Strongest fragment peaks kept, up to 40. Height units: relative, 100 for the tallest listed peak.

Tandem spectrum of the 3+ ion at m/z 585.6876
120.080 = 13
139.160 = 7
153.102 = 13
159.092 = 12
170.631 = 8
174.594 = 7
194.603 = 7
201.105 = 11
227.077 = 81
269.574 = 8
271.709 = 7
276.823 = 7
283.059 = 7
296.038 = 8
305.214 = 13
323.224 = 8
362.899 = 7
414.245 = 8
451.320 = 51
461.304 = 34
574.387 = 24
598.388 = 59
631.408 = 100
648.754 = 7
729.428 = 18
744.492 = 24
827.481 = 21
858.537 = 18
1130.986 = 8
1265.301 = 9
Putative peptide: (tmtpro)-GVLGLNAPMFK(tmtpro) 99%
Modifications: a TMTpro tag on the N-terminus and a TMTpro tag on K11 | Elemental formula: C69[13C]14H137N15[15N]4O19S | Precursor mass error: -0.0 ppm | Bond coverage: 8 of 10 | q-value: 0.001 | Stretches of unproven order: G1-V2, A7-P8
Ions assigned: 451.320 y1+, 598.388 y2+, 729.428 y3+, 461.304 b2+, 574.387 b3+, 631.408 b4+, 744.492 b5+, 858.537 b6+, 120.080 immonium F, 305.214 cleaved tag

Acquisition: Proteolysis: trypsin. Instrument for these spectra: Orbitrap Exploris 480. Multiply charged fragments may be listed at their singly charged m/z, since the data were charge-deconvoluted.